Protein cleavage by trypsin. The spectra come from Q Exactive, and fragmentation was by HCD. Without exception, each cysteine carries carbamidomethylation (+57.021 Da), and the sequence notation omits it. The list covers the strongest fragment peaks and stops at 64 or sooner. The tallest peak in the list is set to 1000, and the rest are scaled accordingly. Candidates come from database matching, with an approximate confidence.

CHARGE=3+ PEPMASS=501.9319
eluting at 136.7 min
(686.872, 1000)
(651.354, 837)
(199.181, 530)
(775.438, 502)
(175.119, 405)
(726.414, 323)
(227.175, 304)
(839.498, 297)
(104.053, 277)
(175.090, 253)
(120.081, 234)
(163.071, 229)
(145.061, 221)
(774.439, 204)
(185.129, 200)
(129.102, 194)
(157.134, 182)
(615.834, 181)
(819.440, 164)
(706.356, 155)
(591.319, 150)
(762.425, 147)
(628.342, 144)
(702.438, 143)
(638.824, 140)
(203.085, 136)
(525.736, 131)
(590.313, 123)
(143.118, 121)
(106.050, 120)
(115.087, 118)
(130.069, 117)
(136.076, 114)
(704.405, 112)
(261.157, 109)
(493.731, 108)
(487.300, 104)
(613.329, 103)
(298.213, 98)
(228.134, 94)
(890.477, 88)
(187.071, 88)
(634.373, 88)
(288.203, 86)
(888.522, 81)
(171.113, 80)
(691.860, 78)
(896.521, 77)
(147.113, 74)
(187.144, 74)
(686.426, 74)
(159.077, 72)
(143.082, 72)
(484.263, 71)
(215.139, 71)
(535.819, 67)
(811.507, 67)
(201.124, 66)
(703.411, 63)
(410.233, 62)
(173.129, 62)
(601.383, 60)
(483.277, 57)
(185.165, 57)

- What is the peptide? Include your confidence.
    MAACLRDGEIVLR (near certain, 99%)

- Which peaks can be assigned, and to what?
  imm M (104.053), a2 (175.090), y1 (175.119), b2 (203.085), y2 (288.203), y9++ (535.819), y10++ (615.834), y11++ (651.354), y6 (686.426), y12++ (686.872)